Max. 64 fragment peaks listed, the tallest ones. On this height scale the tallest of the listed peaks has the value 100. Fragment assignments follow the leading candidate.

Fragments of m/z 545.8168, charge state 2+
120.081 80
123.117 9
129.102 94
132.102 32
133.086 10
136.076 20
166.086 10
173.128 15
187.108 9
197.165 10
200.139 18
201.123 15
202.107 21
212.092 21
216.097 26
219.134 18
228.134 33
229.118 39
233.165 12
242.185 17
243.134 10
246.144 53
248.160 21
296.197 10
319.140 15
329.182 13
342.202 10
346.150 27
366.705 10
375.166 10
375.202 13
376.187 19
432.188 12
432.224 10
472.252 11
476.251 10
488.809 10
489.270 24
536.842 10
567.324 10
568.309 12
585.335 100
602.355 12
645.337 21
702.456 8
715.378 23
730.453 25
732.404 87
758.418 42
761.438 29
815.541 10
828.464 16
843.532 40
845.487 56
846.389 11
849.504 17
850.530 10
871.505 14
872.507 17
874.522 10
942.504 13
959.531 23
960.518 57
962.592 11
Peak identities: imm. F = 120.08, y1 = 132.10, internal TN = 216.10, y2-H2O = 228.13, y2-NH3 = 229.12, y2 = 246.14, internal TNL = 329.18, y3-NH3 = 342.20, b6 2+ = 366.71, internal NLF = 375.20, b4 = 472.25, internal TNLF = 476.25, y4-NH3 = 489.27, b5-H2O = 567.32, b5-NH3 = 568.31, b5 = 585.34, y5-NH3 = 602.36, b6-NH3 = 715.38, b6 = 732.40, b7-NH3 = 828.46, b7 = 845.49, b8-NH3 = 942.50, b8 = 959.53
Sequences that fit: {"KQTNLFLNL": "confident"}
PTMs: none
Formula: C50H83N13O14
Theoretical neutral mass: 1089.6182 Da
Mass error: +0.7 ppm
Explained intensity: 48%
Backbone bonds with an ion: 5 of 8
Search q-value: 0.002
Source protein: Phosphatidylinositol 4-phosphate 3-kinase C2 domain-containing subunit alpha (PIK3C2A, O00443)
Residues: 1325-1333
Residues the ladder does not order: K1-N4
Probable co-eluting peptide: KLLDFILKT (2+), giving b2 = 242.19, y2 = 248.16, b6 = 730.45, b7 = 843.53, y7 = 849.50, y8 = 962.59

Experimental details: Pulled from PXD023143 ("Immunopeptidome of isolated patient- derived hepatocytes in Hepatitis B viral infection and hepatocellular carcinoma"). Origin (species): Homo sapiens. Sample conditions: extract: HLA-I bound peptides (immunoprecipitation). The workflow contained no protease digestion step. Spectra were recorded on Orbitrap Fusion Lumos using HCD fragmentation.